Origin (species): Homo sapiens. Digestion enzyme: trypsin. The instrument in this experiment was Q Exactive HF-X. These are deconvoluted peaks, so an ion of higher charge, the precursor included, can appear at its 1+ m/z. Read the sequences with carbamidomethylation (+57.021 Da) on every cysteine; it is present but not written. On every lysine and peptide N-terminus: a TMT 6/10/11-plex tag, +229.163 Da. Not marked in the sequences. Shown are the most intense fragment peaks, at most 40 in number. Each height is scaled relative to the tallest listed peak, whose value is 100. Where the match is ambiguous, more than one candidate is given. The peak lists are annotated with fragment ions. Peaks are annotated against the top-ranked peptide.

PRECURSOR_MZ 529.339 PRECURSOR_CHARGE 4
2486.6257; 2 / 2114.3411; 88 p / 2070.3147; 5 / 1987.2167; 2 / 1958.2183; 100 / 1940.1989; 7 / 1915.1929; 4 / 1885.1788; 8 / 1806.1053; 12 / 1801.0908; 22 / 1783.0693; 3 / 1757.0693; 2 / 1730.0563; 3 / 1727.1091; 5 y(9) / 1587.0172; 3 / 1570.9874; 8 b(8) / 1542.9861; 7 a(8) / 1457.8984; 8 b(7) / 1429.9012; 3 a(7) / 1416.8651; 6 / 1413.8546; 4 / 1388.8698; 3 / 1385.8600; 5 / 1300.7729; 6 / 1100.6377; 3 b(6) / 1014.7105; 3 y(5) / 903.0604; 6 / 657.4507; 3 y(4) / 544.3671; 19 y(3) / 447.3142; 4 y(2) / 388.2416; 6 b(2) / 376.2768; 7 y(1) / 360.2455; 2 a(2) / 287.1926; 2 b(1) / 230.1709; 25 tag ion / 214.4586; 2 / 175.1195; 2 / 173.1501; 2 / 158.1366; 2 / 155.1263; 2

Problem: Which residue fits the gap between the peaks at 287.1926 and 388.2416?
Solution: Delta = 101.0490; match: threonine (T) (residue mass 101.0477).

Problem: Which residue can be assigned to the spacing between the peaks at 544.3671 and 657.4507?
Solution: The spacing comes out at 113.0836. That corresponds to leucine or isoleucine (L/I), residue mass 113.0841.

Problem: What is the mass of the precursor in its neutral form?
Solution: With 1.00728 as the proton mass, (m/z − 1.00728) × 4 = 2113.327 Da.

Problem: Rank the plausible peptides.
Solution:
1) GTPEKEKLPAK	very high, 99%

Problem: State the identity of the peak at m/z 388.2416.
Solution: For m/z 388.2416, the assignment is b(2): the first 2 residues (GT), charge 1+.

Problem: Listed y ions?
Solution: y1, y2, y3, y4, y5 and y9.